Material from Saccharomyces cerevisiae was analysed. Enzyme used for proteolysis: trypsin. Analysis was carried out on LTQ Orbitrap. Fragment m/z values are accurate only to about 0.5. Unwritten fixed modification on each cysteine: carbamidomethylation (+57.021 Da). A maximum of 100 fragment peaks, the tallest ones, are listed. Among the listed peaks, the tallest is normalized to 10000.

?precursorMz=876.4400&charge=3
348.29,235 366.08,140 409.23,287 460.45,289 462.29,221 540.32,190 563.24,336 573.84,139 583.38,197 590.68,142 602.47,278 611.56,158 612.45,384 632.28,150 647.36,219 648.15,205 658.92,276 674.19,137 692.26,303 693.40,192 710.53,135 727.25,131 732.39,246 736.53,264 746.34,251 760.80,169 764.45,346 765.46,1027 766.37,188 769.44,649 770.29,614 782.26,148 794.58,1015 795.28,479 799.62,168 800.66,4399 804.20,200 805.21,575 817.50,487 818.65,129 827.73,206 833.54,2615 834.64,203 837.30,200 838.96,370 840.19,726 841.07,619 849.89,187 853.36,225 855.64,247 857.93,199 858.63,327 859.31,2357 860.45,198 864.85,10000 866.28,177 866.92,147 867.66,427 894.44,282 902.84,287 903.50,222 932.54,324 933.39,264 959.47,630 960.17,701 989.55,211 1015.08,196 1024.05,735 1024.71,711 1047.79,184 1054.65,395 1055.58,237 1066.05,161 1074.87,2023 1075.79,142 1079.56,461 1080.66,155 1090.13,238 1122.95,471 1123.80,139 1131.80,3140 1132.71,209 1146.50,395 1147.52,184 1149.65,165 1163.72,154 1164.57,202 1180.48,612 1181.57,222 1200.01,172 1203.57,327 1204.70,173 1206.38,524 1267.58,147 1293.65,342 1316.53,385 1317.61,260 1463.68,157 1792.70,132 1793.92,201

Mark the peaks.
348.29	b3-H2O
409.23	y8^2
460.45	y4
462.29	b4-H2O
563.24	b5-H2O
647.36	y12^2
692.26	b6-H2O
732.39	y14^2
746.34	y7
794.58	y22-H2O^3
800.66	y22^3
817.50	y8
818.65	y8 13C
833.54	y23^3
838.96	y16^2
959.47	y18^2
1024.05	y19^2
1074.87	y20^2
1079.56	y10
1080.66	y10 13C
1131.80	y21^2
1146.50	b10-H2O
1147.52	b10-H2O 13C
1164.57	b10
1180.48	y11
1181.57	y11 13C
1203.57	b11-H2O
1204.70	b11-H2O 13C
1293.65	y12
1793.92	b16-NH3

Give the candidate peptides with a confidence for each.
* EVHNTELQNVGILTFDANGDANKK | near certain

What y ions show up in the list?
y4, y7, y8, y10, y11, y12, y14, y16, y18, y19, y20, y21, y22 and y23.

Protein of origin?
Phosphatidylinositol transfer protein SFH5 (SFH5, P47008), residues 98 to 121.

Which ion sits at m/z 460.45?
The peak at m/z 460.45 is y4: the last 4 residues (ANKK), charge 1+.

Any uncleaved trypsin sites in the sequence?
1 missed: after K23.